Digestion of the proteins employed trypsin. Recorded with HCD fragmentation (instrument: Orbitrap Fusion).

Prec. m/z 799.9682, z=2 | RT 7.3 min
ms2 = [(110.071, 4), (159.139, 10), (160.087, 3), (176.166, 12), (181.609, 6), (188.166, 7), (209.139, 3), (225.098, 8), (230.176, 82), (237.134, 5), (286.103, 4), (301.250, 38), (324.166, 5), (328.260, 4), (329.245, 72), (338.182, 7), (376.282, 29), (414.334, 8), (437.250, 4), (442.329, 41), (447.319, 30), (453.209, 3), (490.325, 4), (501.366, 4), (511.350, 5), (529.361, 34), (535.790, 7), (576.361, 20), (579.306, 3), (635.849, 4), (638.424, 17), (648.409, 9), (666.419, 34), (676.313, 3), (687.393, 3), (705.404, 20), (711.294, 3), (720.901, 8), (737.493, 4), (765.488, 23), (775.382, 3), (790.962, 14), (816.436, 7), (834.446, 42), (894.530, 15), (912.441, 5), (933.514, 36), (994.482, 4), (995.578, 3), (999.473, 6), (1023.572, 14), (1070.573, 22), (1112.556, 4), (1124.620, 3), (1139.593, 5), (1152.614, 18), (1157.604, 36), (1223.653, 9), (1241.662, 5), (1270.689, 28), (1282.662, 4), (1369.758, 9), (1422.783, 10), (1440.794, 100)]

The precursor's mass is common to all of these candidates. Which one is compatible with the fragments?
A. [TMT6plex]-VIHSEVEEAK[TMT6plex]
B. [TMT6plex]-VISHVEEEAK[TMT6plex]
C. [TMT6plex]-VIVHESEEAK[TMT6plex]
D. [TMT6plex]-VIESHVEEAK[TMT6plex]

B = [TMT6plex]-VISHVEEEAK[TMT6plex]. Match counts for b and y ions: 16 for A, 21 for B, 14 for C and 14 for D.

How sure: confident, 99%
Ion assignments: 110.071 immonium H, 209.139 int. HV-CO, 225.098 int. SH, 237.134 int. HV, 301.250 a1, 324.166 int. SHV, 329.245 b1, 338.182 int. ISH, 376.282 y1, 414.334 a2, 437.250 int. ISHV, 442.329 b2, 447.319 y2, 453.209 int. SHVE, 501.366 a3, 511.350 b3-H2O, 529.361 b3, 535.790 y7++, 576.361 y3, 579.306 y8++, 635.849 y9++, 638.424 a4, 648.409 b4-H2O, 666.419 b4, 687.393 y4-H2O, 705.404 y4, 737.493 a5, 765.488 b5, 790.962 precursor-H2O++, 816.436 y5-H2O, 834.446 y5, 894.530 b6, 933.514 y6, 995.578 a7, 1023.572 b7, 1070.573 y7, 1124.620 a8, 1139.593 y8-H2O, 1152.614 b8, 1157.604 y8, 1223.653 b9, 1270.689 y9